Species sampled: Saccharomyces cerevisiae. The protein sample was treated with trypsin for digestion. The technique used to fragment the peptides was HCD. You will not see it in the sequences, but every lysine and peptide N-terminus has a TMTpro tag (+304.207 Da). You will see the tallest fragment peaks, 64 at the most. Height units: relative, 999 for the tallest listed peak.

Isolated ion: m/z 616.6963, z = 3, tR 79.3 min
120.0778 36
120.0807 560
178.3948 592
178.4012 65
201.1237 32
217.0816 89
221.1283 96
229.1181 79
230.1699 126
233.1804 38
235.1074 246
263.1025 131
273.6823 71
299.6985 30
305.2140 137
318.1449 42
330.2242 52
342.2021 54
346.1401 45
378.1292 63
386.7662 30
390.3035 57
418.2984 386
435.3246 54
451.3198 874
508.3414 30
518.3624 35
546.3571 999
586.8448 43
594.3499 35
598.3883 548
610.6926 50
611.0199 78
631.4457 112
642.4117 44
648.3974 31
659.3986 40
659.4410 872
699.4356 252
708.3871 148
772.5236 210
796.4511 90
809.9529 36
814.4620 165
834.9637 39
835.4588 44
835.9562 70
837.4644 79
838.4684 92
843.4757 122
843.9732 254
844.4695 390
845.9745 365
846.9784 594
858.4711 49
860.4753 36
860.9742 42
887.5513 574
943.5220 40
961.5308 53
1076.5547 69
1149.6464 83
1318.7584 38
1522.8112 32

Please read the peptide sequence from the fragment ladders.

Precursor: m/z 616.6963; charge: 3+; neutral mass: 1847.067 Da.

y-ion ladder, read starting at the C-terminus, from H2O plus a proton (19.018):
y1 451.3198: +432.3020 = K(+304.21)
y2 598.3883: +147.0685 = F
y3 699.4356: +101.0473 = T
y4 814.4620: +115.0264 = D
y5 961.5308: +147.0688 = F
y6 1076.5547: +115.0239 = D
Final y -> MH+: 771.52 = residues not identified by this step

b ladder, starting at 1.007 for a proton, read from the N-terminus:
b1 418.2984: +417.2911 = L/I with the terminal +304.21
b2 546.3571: +128.0587 = Q
b3 659.4410: +113.0839 = L/I
b4 772.5236: +113.0826 = L/I
b5 887.5513: +115.0277 = D
b7 1149.6464: +262.0951 = a gap that may be D + F, or M + M (this step gives no order)
From the last b ion to the whole peptide (MH+, less water): 680.42 = residues not identified by this step

It matches LQILDFDTFK, which is 1847.069 Da by calculation. Note that the steps do not separate L from I.

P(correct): 0.99
Peak identities: {"y1": 451.3198, "y2": 598.3883, "y2^2+": 299.6985, "y3": 699.4356, "y4": 814.4620, "y5": 961.5308, "y6": 1076.5547, "b1": 418.2984, "b2": 546.3571, "b3": 659.4410, "b4": 772.5236, "b5": 887.5513, "b7": 1149.6464, "y4-H2O": 796.4511, "y5-H2O": 943.5220, "b3-NH3": 642.4117, "a1": 390.3035, "a2": 518.3624, "a3": 631.4457, "p-H2O^3+": 610.6926, "p-NH3^3+": 611.0199, "internal-LD-CO": 201.1237, "internal-DT": 217.0816, "internal-LD": 229.1181, "internal-DF-CO": 235.1074, "internal-DF": 263.1025, "internal-ILD": 342.2021, "internal-DFD": 378.1292, "immonium F": 120.0807, "cleaved tag": 305.2140}